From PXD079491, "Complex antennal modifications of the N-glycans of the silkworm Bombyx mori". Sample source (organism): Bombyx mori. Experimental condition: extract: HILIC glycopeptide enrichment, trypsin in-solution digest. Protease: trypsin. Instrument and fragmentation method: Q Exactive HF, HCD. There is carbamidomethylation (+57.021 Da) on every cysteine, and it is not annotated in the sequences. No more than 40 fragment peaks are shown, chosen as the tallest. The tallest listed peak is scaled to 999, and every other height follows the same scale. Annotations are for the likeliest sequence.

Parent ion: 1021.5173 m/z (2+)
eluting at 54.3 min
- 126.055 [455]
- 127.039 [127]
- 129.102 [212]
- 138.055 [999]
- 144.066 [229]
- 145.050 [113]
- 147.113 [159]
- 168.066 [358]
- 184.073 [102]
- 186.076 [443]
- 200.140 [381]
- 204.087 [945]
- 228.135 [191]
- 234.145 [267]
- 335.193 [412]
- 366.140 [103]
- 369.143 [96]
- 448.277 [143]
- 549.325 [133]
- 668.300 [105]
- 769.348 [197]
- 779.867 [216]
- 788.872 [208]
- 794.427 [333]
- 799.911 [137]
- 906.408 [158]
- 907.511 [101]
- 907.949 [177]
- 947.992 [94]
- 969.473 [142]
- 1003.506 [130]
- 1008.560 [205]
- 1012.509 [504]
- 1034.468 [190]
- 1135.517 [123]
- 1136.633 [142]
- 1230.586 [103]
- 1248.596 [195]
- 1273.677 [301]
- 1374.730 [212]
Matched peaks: 129.102 = y1-H2O, 147.113 = y1, 200.140 = a2, 228.135 = b2, 234.145 = y2, 335.193 = y3, 448.277 = y4, 549.325 = y5, 668.300 = b6, 769.348 = b7, 788.872 = b15-H2O++, 794.427 = y8, 799.911 = y15++, 906.408 = b8, 907.511 = y9, 907.949 = y17++, 1008.560 = y10, 1012.509 = parent-H2O++, 1034.468 = b9, 1135.517 = b10, 1230.586 = b11-H2O, 1248.596 = b11, 1273.677 = y12, 1374.730 = y13
Best candidate: NISESHTHQTIGSTTLTSK
Certainty: 0.99
Mods: none | Monoisotopic mass: 2041.0076 Da | Intensity explained: 52% | Bond coverage: 13 of 18 | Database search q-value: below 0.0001 | Measured neutral mass: 2041.020 Da | Residues the ladder does not order: N1-I2, S3-E4, S5-H6, G12-T14